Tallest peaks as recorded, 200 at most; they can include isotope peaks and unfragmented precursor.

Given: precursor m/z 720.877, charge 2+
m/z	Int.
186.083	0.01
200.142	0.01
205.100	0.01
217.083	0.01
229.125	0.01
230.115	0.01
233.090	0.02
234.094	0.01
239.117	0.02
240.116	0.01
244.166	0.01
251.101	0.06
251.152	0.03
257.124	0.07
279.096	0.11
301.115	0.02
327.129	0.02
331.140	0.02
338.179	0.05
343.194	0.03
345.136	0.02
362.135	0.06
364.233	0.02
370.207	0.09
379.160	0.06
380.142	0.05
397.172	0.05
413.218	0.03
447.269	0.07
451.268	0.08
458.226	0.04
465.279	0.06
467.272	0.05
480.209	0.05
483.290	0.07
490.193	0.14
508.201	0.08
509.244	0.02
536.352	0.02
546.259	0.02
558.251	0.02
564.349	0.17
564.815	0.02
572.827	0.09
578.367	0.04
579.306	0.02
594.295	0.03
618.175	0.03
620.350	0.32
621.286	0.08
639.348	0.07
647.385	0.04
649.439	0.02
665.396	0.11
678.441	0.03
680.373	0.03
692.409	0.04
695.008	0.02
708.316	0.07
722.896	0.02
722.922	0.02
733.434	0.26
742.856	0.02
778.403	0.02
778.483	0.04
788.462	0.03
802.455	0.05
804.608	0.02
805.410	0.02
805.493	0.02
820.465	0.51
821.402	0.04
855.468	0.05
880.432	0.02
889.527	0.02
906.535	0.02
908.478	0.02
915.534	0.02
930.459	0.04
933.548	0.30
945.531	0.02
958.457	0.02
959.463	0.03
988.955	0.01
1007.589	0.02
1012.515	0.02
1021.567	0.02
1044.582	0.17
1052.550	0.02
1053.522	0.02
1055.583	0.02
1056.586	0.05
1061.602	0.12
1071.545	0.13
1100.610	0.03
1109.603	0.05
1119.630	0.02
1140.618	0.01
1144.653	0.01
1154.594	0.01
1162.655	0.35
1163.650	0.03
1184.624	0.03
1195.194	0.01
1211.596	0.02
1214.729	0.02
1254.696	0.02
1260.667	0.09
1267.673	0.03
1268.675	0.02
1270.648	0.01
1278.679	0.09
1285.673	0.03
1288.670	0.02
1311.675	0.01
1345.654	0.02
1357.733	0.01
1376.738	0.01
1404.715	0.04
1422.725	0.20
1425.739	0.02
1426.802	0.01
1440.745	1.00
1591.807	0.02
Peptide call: YDTQLSLHLLTH
Assignment confidence: 0.99
Elemental formula: C65H101N17O20
Explained intensity: 70%
Cleavages seen: 11 of 11
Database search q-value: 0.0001
Taxon: Mus musculus
Observed mass: 1439.739 Da
Fragment annotation: 217.083 = int(DT); 230.115 = int(TQ); 239.117 = y2-H2O; 251.101 = a2; 251.152 = int(LH); 257.124 = y2; 279.096 = b2; 327.129 = int(DTQ-H2O); 338.179 = int(SLH); 343.194 = int(TQL); 345.136 = int(DTQ); 362.135 = b3-H2O; 364.233 = int(LHL); 370.207 = y3; 380.142 = b3; 451.268 = int(LSLH); 458.226 = int(DTQL); 465.279 = y4-H2O; 467.272 = y8^2+; 480.209 = a4; 483.290 = y4; 490.193 = b4-H2O; 508.201 = b4; 572.827 = y10-H2O^2+; 620.350 = y5; 621.286 = b5; 639.348 = y11^2+; 708.316 = b6; 733.434 = y6; 802.455 = y7-H2O; 820.465 = y7; 821.402 = b7; 915.534 = y8-H2O; 930.459 = a8; 933.548 = y8; 958.457 = b8; 959.463 = b8 isotope; 1044.582 = y9-NH3; 1053.522 = b9-H2O; 1061.602 = y9; 1071.545 = b9; 1144.653 = y10-H2O; 1162.655 = y10; 1163.650 = y10 isotope; 1184.624 = b10; 1260.667 = y11-NH3; 1267.673 = b11-H2O; 1268.675 = b11-H2O isotope; 1285.673 = b11; 1440.745 = precursor

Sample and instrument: The sample is from Mus musculus. Sample conditions: treatment: proximity-dependent biotinylation of Lima1 interactors; extract: anti-biotin antibody enrichment of biotinylated peptides. The enzyme used for digestion was trypsin. Which instrument? timsTOF Pro. Where isotope peaks gave a fragment's charge, it was converted to its singly charged m/z.